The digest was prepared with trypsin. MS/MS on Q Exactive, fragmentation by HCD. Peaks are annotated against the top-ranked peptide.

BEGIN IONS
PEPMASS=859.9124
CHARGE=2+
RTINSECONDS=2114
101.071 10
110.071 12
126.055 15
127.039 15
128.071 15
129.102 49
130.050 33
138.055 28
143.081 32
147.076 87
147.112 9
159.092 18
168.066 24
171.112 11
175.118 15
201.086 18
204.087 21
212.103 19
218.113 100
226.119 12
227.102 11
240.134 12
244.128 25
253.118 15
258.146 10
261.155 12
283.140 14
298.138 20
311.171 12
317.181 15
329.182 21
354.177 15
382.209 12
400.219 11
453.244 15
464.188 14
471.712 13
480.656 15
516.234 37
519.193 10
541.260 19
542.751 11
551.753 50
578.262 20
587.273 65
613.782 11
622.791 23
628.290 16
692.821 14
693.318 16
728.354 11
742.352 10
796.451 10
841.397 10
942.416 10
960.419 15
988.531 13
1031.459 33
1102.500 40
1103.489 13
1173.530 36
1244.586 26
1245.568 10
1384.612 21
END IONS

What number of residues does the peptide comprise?
19 residues in total.

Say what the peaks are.
218.113: y2
147.076: y1
587.273: b13++
551.753: b12++
1102.500: b12
516.234: b11++
1173.530: b13
1031.459: b11
130.050: y1-NH3
143.081: int AA
1244.586: b14
244.128: b2
622.791: b14++
329.182: int AGTV
298.138: int PEA
578.262: b13-H2O++
541.260: b5
201.086: y2-NH3
628.290: b6
693.318: b16-NH3++
960.419: b10
317.181: y3
692.821: b16-H2O++
471.712: b10-H2O++
240.134: int GTV-H2O
226.119: b2-H2O
542.751: b12-H2O++
400.219: y4-H2O
613.782: b14-H2O++
227.102: b2-NH3
171.112: int VA
101.071: Imm-Q
942.416: b10-H2O
258.146: int GTV
742.352: b17-H2O++

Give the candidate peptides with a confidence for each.
1) KDPEASSSSAAAAAGTVAQ, very strong, 99%

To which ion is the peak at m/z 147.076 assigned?
Peak m/z 147.076 -> y1: the last residue (Q), charge 1+.

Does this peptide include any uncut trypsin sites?
1 missed: after K1.

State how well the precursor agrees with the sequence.
-0.9 ppm, based on a calculated m/z of 859.9132.

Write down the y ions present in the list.
y1, y2 and y3.